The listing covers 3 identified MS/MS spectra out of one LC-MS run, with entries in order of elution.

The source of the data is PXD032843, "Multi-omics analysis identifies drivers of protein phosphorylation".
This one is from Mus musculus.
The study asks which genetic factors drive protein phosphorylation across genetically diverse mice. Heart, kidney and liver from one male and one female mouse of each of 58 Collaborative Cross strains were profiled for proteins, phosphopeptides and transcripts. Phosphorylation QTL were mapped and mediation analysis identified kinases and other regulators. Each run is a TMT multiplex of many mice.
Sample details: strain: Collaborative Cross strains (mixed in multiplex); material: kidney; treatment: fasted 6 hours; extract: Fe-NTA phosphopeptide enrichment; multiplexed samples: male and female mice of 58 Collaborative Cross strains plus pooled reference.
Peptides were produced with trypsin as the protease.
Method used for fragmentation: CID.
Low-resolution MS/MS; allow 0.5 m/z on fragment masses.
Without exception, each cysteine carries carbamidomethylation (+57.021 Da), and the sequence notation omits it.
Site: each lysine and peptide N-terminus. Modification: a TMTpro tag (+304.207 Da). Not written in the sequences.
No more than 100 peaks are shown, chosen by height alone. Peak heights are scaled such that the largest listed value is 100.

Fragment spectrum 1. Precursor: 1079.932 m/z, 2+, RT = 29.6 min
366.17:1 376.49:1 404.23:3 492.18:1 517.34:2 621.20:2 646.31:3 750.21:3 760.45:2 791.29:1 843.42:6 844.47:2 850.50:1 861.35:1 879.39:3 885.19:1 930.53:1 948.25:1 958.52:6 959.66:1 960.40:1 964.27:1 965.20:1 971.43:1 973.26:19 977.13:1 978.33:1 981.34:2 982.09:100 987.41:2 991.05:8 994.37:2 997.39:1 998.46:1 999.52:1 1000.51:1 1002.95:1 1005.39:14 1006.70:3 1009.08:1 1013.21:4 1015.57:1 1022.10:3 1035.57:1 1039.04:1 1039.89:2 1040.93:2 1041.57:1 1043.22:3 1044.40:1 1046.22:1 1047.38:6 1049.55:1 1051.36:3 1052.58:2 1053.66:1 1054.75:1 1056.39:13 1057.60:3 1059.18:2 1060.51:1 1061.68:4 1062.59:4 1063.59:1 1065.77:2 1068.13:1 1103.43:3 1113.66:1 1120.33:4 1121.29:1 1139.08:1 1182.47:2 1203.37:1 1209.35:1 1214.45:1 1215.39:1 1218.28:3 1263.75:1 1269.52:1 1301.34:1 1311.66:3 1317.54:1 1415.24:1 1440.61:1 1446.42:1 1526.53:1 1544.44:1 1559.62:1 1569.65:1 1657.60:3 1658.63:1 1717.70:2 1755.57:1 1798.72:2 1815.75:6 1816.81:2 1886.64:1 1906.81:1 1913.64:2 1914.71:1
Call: VIENT[Phospho]DGS[Phospho]EEEMDAR
Chance of being right: 99%
Other candidates: none
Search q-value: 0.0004
Ions assigned: 750.21 = y6, 879.39 = y7, 1103.43 = y9, 1218.28 = y10, 404.23 = b1, 517.34 = b2, 646.31 = b3, 760.45 = b4, 1056.39 = b6, 1913.64 = b13, 948.25 = y8-H3PO4, 1005.39 = y9-H3PO4, 1120.33 = y10-H3PO4, 1301.34 = y11-H3PO4, 1544.44 = y13-H3PO4, 1657.60 = y14-H3PO4, 843.42 = b5-H3PO4, 958.52 = b6-H3PO4, 1182.47 = b8-H3PO4, 1311.66 = b9-H3PO4, 1440.61 = b10-H3PO4, 1569.65 = b11-H3PO4, 1815.75 = b13-H3PO4, 1886.64 = b14-H3PO4, 844.47 = b5-H3PO4 13C, 959.66 = b6-H3PO4 13C, 1121.29 = y10-H3PO4 13C, 1658.63 = y14-H3PO4 13C, 1816.81 = b13-H3PO4 13C, 1914.71 = b13 13C

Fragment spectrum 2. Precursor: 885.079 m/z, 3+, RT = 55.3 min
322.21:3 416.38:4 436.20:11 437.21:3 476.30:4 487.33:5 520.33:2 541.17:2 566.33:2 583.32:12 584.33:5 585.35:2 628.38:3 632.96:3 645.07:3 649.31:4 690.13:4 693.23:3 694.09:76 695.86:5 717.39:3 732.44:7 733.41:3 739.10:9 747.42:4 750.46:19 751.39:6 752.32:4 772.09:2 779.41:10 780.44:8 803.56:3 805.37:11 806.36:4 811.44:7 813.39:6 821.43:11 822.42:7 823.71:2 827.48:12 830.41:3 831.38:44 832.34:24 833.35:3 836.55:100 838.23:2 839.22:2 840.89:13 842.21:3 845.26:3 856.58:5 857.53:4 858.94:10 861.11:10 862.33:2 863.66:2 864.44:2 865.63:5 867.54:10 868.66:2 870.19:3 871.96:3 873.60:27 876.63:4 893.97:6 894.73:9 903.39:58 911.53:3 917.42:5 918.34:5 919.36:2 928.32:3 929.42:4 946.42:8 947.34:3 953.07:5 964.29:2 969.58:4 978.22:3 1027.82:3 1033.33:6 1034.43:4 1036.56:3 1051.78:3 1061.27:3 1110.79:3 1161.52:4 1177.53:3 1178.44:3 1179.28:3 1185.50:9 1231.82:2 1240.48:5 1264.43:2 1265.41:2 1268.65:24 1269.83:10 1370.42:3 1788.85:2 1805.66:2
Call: NTETVPSQNNSGSSS[Phospho]PVFNFR
Chance of being right: 85%
Other candidates: NTETVPSQNNSGS[Phospho]SSPVFNFR (prob. 10%); NTETVPSQNNSGSS[Phospho]SPVFNFR (prob. 5%)
These differ only in where the modification sits.
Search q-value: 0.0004
Ions assigned (first sequence): 322.21 = y2, 436.20 = y3, 583.32 = y4, 779.41 = y6, 1177.53 = y10, 632.96 = y11++, 520.33 = b2, 649.31 = b3, 750.46 = b4, 1161.52 = b8, 739.10 = b11++, 805.37 = y15-H3PO4++, 732.44 = b4-H2O, 831.38 = b5-H2O, 821.43 = a5, 437.21 = y3 13C, 584.33 = y4 13C, 751.39 = b4 13C, 832.34 = b5-H2O 13C

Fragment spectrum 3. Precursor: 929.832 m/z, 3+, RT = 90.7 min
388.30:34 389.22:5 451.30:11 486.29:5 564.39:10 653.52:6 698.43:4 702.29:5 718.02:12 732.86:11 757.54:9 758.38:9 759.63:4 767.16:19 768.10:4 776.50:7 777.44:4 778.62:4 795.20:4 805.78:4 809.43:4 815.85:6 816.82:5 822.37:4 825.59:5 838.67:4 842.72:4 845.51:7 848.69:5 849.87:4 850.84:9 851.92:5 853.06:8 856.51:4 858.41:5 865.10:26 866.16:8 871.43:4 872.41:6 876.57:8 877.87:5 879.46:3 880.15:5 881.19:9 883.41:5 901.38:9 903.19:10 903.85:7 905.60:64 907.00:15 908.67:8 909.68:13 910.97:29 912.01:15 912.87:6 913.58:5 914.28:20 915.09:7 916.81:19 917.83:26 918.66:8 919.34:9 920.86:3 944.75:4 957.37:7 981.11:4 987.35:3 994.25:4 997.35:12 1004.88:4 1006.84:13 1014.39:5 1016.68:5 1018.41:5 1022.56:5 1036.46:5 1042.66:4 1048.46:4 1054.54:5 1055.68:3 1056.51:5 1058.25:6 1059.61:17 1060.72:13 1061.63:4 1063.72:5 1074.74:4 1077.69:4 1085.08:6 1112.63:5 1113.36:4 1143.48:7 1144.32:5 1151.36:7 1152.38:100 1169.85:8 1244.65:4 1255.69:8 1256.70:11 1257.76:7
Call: T[Phospho]PPDTELHQEPVPADLVLK
Chance of being right: 98%
Other candidates: none
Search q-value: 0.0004
Ions assigned: 451.30 = y1, 564.39 = y2, 776.50 = y4, 1059.61 = y7, 1255.69 = y9, 486.29 = b1, 795.20 = b4, 865.10 = b12++, 1006.84 = b15++, 653.52 = b9-H3PO4++, 718.02 = b10-H3PO4++, 777.44 = y4 13C, 1060.72 = y7 13C